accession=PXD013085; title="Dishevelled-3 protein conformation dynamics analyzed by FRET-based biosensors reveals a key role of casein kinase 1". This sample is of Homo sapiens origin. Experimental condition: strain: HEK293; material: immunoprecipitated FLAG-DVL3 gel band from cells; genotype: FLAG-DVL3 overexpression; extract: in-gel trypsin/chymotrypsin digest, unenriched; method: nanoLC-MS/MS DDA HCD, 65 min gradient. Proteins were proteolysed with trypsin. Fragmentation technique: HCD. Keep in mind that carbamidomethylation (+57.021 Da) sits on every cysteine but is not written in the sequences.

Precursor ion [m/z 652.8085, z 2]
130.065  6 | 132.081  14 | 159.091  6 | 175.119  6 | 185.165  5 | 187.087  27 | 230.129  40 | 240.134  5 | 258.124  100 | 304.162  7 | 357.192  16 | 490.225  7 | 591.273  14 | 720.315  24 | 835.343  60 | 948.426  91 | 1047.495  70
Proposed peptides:
1. AWVLDETGEER | 0.99
Modifications: none
Chemical formula: C56H85N15O21
Monoisotopic mass: 1303.6044 Da
Precursor mass error: -1.5 ppm
Explained intensity: 89%
Bonds covered: 8 of 10
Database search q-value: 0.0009
Termini: one end was not made by the enzyme
Stretches of unproven order: A1-W2, G8-E9
Matched peaks:
| m/z | ion |
|---|---|
| 175.12 | y1 +R |
| 304.16 | y2 +E |
| 490.23 | y4 +GE |
| 591.27 | y5 +T |
| 720.32 | y6 +E |
| 835.34 | y7 +D |
| 948.43 | y8 +L |
| 1047.50 | y9 +V |
| 258.12 | b2 +AW |
| 357.19 | b3 +V |
| 230.13 | a2 |
| 159.09 | imm. W |